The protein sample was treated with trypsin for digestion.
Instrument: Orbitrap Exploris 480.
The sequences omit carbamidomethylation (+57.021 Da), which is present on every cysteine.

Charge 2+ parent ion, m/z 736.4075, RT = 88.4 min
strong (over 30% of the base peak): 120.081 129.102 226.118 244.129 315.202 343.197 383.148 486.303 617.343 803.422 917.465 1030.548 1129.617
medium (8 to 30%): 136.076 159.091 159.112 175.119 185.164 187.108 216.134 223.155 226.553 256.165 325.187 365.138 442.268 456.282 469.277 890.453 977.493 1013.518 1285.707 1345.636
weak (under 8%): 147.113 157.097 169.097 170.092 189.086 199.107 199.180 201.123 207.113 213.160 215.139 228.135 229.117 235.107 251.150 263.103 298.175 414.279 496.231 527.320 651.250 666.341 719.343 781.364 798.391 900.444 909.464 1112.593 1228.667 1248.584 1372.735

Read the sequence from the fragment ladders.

At charge 2+, a precursor m/z of 736.4075 gives a neutral mass of 1470.800 Da.

y series, reading in from the C-terminus, initial value water plus a proton (19.018):
y1 175.119: +156.101 = R
y 486.303: +311.184 = residues not identified by this step
y 617.343: +131.040 = M
y 803.422: +186.079 = W
y 917.465: +114.043 = N
y 1030.548: +113.083 = L/I
y 1129.617: +99.069 = V
y 1285.707: +156.090 = a gap (could be R, or G + V, in either order)
y 1372.735: +87.028 = S
Final y -> MH+: 99.07 = V

b series, N-terminal residue first, counted from a proton (1.007):
b2 187.108: +186.101 = a gap (could be S + V, in either order)
b3 244.129: +57.021 = G
b4 343.197: +99.068 = V
b5 442.268: +99.071 = V

The steps fix VSGVVLNWM[311.184 Da]R, where a mass stands for residues that they leave open. L = Leu or Ile.

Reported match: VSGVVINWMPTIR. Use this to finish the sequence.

311.184 = PTI (calculated 311.185)
The whole peptide comes to 1470.802 Da, against 1470.800 measured.

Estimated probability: 99%
Fragment assignments: 129.102 is int GV-CO; 157.097 is int GV; 159.091 is imm(W); 159.112 is a2+; 169.097 is b2-H2O+; 175.119 is y1+; 185.164 is int VI-CO; 187.108 is b2+; 199.107 is int PT; 213.160 is int VI; 215.139 is int TI; 216.134 is a3+; 226.118 is b3-H2O+; 228.135 is int IN; 244.129 is b3+; 256.165 is int GVV; 315.202 is a4+; 325.187 is b4-H2O+; 343.197 is b4+; 442.268 is b5+; 469.277 is y4-NH3+; 486.303 is y4+; 617.343 is y5+; 803.422 is y6+; 900.444 is y7-NH3+; 917.465 is y7+; 1013.518 is y8-NH3+; 1030.548 is y8+; 1112.593 is y9-NH3+; 1129.617 is y9+; 1285.707 is y11+; 1372.735 is y12+